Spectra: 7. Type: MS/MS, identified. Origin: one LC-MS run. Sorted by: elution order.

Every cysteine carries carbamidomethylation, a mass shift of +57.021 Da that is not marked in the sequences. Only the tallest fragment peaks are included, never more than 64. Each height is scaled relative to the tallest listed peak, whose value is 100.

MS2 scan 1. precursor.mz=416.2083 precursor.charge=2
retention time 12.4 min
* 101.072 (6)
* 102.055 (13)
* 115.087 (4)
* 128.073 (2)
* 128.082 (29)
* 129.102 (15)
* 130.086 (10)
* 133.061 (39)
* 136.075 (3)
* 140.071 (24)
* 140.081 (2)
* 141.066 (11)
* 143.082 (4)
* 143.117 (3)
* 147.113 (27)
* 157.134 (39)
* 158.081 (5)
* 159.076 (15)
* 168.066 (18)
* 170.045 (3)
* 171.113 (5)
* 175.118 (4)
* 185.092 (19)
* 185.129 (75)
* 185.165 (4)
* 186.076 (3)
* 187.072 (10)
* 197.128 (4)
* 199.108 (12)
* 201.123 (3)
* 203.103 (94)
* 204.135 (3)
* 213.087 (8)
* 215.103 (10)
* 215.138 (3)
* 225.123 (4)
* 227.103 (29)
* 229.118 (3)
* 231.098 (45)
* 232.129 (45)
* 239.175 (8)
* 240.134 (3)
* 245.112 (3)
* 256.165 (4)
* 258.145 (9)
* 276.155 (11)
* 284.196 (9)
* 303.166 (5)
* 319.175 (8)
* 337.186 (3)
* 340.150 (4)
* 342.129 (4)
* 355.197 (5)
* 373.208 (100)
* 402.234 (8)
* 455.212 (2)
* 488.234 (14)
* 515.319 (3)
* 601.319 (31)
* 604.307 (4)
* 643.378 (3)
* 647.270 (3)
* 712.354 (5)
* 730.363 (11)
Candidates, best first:
1. TELDPEK - very high, 99%
Calculated monoisotopic mass: 830.4022 Da | Mass error: -0.1 ppm | Backbone bonds with an ion: 6 of 6
Peak annotations: 102.055: Imm-E, 129.102: y1-H2O, 130.086: y1-NH3, 147.113: y1, 199.108: int PE-CO, 201.123: int LD-CO, 203.103: a2, 213.087: b2-H2O, 227.103: int PE, 229.118: int LD, 231.098: b2, 258.145: y2-H2O, 276.155: y2, 342.129: int DPE, 355.197: y3-H2O, 373.208: y3, 455.212: int ELDP, 488.234: y4, 601.319: y5, 712.354: y6-H2O, 730.363: y6

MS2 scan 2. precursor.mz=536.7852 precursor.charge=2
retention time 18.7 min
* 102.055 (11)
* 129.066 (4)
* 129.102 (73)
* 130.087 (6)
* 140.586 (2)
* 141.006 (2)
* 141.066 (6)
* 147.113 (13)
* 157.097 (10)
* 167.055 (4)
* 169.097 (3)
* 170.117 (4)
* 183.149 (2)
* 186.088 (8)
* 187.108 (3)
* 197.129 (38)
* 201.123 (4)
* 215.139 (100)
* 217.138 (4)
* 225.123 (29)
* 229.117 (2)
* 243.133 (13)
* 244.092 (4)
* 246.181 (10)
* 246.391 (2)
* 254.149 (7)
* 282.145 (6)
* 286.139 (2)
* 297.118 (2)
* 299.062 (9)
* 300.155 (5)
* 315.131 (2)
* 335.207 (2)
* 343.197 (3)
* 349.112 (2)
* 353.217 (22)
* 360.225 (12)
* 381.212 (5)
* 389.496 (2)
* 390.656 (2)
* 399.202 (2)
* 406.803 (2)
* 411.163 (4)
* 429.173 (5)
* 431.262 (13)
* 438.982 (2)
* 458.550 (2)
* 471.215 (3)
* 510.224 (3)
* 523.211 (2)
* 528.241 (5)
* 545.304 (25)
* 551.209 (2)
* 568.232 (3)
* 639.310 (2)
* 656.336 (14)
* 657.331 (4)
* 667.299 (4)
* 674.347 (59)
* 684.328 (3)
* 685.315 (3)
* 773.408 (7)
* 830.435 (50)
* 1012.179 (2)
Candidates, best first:
1. ELGVENANVK - very high, 99%
Calculated monoisotopic mass: 1071.5560 Da | Mass error: -0.2 ppm | Backbone bonds with an ion: 8 of 9
Peak annotations: 102.055: a1, 129.102: y1-H2O, 130.087: y1-NH3, 147.113: y1, 157.097: int GV, 186.088: int NA, 201.123: int VE-CO, 215.139: a2, 225.123: b2-H2O, 229.117: int VE, 243.133: b2, 244.092: int EN, 246.181: y2, 282.145: b3-H2O, 286.139: int GVE, 297.118: int ENA-H2O, 300.155: b3, 315.131: int ENA, 343.197: y3-NH3, 360.225: y3, 381.212: b4-H2O, 429.173: int ENAN, 431.262: y4, 545.304: y5, 656.336: y6-H2O, 674.347: y6, 773.408: y7, 830.435: y8

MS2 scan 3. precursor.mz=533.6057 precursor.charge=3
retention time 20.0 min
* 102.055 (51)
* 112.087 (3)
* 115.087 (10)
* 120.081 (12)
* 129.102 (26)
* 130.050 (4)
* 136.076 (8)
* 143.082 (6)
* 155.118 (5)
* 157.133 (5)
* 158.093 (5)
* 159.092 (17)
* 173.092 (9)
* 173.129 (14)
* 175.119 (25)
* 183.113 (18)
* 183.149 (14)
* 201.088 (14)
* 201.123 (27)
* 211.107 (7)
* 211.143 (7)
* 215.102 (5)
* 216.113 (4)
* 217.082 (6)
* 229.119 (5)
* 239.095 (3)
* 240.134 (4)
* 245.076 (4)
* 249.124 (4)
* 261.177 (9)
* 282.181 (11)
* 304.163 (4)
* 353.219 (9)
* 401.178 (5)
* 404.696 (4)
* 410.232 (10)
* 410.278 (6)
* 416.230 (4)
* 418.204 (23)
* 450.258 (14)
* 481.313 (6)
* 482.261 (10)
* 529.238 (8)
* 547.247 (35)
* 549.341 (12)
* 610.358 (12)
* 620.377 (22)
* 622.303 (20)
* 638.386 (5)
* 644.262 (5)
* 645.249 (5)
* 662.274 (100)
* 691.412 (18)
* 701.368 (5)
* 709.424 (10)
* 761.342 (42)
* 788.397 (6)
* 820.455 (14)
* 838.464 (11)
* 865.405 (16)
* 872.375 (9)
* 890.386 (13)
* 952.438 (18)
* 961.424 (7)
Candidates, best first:
1. EVKPIAAEVDENER - very high, 99%
Calculated monoisotopic mass: 1597.7948 Da | Mass error: +0.3 ppm | Backbone bonds with an ion: 9 of 13
Peak annotations: 102.055: a1, 112.087: Imm-R-NH3, 115.087: int AA-CO, 143.082: int AA, 158.093: y1-NH3, 173.092: int AE-CO, 175.119: y1, 183.149: int PI-CO, 201.088: int AE, 201.123: a2, 211.107: b2-H2O, 211.143: int PI, 215.102: int VD, 217.082: int DE-CO, 229.119: b2, 245.076: int DE, 282.181: int PIA, 304.163: y2, 353.219: int PIAA, 401.178: y3-NH3, 410.278: int KPIA, 418.204: y3, 482.261: int PIAAE, 529.238: y4-H2O, 547.247: y4, 549.341: b5-H2O, 620.377: b6-H2O, 638.386: b6, 644.262: y5-H2O, 645.249: y5-NH3, 662.274: y5, 691.412: b7-H2O, 709.424: b7, 761.342: y6, 820.455: b8-H2O, 838.464: b8, 872.375: y7-H2O, 890.386: y7, 961.424: y8

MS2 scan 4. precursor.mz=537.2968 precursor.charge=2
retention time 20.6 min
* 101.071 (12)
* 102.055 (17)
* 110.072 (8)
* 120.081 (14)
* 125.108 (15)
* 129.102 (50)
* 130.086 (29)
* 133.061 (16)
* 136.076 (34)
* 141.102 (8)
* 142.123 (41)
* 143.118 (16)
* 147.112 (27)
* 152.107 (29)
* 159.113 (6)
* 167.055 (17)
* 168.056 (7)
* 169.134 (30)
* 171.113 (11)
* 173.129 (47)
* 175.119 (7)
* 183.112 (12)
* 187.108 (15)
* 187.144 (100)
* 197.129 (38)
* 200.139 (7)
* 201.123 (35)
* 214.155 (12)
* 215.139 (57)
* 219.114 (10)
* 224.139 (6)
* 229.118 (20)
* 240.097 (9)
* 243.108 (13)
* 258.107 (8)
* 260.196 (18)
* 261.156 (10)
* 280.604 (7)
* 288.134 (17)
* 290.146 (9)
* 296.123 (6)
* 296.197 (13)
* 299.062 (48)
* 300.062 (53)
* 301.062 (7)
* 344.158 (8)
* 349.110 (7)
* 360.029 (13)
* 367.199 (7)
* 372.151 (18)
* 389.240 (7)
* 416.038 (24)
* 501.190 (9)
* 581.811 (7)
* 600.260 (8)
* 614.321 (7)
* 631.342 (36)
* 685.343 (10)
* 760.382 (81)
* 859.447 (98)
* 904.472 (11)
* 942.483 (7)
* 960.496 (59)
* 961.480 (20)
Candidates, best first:
1. LTVENQELK - very high, 99%
Calculated monoisotopic mass: 1072.5764 Da | Mass error: +2.4 ppm | Backbone bonds with an ion: 7 of 8
Peak annotations: 101.071: Imm-Q, 102.055: Imm-E, 129.102: y1-H2O, 130.086: y1-NH3, 147.112: y1, 173.129: int TV-CO, 183.112: int TV-H2O, 187.144: a2, 197.129: b2-H2O, 201.123: int TV, 215.139: b2, 229.118: int VE, 240.097: int QE-H2O, 243.108: int NQ, 258.107: int QE, 260.196: y2, 296.197: b3-H2O, 372.151: int ENQ, 389.240: y3, 501.190: int ENQE, 614.321: y5-NH3, 631.342: y5, 685.343: b6, 760.382: y6, 859.447: y7, 942.483: y8-H2O, 960.496: y8

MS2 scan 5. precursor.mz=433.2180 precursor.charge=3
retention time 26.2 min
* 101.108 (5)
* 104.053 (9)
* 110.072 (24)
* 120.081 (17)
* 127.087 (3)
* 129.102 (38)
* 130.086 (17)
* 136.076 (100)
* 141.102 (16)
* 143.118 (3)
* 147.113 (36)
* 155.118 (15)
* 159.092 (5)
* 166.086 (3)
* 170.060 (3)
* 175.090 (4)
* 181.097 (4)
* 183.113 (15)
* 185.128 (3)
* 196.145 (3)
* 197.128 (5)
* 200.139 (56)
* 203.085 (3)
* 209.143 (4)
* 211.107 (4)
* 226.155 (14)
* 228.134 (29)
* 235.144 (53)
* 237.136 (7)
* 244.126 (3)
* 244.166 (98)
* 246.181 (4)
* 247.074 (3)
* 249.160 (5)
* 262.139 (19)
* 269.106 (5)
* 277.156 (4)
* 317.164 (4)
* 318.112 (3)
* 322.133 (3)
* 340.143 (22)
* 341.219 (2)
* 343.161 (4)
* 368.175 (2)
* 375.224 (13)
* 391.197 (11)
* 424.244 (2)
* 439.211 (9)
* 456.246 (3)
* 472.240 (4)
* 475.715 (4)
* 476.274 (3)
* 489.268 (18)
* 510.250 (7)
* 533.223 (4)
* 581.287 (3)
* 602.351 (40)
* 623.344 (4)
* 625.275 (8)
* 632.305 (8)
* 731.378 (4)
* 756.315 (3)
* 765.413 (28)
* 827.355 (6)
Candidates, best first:
1. NIAMHVAAMDPK - high, 90%
Calculated monoisotopic mass: 1296.6319 Da | Mass error: +0.2 ppm | Backbone bonds with an ion: 5 of 11
Peak annotations: 101.108: Imm-K, 104.053: Imm-M, 110.072: Imm-H, 129.102: y1-H2O, 130.086: y1-NH3, 147.113: y1, 200.139: a2, 211.107: b2-NH3, 226.155: y2-H2O, 228.134: b2, 244.166: y2, 318.112: int AMD, 340.143: int AMH, 368.175: int MHV, 439.211: int AMHV, 632.305: y6, 731.378: y7

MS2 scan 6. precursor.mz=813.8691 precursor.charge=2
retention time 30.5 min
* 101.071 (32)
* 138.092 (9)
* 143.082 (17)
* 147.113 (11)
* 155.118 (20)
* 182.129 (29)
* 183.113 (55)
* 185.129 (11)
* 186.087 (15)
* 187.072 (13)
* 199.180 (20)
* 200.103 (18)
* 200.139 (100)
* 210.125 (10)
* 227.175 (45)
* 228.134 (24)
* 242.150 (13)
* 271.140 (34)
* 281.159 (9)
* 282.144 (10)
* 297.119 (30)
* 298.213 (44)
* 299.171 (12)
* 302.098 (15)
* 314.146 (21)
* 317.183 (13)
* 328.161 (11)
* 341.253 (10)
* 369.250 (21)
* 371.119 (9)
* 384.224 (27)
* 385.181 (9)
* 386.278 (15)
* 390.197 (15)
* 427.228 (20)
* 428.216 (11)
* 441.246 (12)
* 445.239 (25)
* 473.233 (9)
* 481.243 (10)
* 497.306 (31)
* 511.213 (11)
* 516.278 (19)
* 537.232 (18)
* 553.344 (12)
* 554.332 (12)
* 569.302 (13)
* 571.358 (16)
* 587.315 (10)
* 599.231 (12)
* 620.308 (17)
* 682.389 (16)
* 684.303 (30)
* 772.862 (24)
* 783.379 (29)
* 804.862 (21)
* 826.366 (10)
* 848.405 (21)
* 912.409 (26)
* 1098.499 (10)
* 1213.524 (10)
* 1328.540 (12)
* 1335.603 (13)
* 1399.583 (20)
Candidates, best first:
1. QVADDSVEVFM(+15.99)NEK - very high, 99%
Calculated monoisotopic mass: 1625.7243 Da | Mass error: -0.4 ppm | Backbone bonds with an ion: 10 of 13
Peak annotations: 101.071: a1, 147.113: y1, 200.139: a2, 210.125: b2-H2O, 228.134: b2, 281.159: b3-H2O, 282.144: b3-NH3, 299.171: b3, 302.098: int ADD, 390.197: y3, 473.233: y4-CH4SO, 511.213: b5-H2O, 537.232: y4, 599.231: b6-NH3, 684.303: y5, 783.379: y6, 804.862: p-H2O^2+, 826.366: b8-H2O, 912.409: y7, 1098.499: y9, 1213.524: y10, 1335.603: y12-CH4SO, 1399.583: y12

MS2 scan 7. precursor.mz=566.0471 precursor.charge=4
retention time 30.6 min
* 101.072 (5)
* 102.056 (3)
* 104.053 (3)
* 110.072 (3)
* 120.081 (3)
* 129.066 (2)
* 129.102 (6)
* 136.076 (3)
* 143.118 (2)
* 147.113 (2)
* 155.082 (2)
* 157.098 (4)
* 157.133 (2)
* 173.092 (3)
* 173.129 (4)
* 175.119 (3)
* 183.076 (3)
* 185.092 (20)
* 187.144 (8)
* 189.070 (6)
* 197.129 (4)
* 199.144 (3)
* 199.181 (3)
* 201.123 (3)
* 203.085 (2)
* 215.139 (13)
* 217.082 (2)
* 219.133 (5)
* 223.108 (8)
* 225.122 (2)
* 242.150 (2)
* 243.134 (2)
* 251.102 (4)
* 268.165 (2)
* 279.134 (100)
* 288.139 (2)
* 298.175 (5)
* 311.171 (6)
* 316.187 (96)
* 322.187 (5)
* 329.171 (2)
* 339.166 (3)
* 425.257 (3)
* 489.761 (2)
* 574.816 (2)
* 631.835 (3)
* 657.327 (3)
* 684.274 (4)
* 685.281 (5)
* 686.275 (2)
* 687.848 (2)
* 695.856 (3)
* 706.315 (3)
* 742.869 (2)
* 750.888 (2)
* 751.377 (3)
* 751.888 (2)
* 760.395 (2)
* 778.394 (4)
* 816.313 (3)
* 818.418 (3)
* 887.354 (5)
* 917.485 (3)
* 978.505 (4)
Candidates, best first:
1. EAGVVSSLQQNGITVHTDHIR - high, 90%
Calculated monoisotopic mass: 2260.1560 Da | Mass error: +1.5 ppm | Backbone bonds with an ion: 7 of 20
Peak annotations: 101.072: Imm-Q, 102.056: a1, 110.072: Imm-H, 173.092: a2, 175.119: y1, 183.076: b2-H2O, 339.166: b4-H2O, 425.257: y3, 489.761: y8^2+, 574.816: y10^2+, 631.835: y11^2+, 695.856: y12^2+, 750.888: y13-H2O^2+, 751.377: y13-NH3^2+, 760.395: y6-H2O, 778.394: y6, 978.505: y8

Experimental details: Protease used: trypsin. For these measurements the instrument was Q Exactive HF and fragmentation was done by HCD.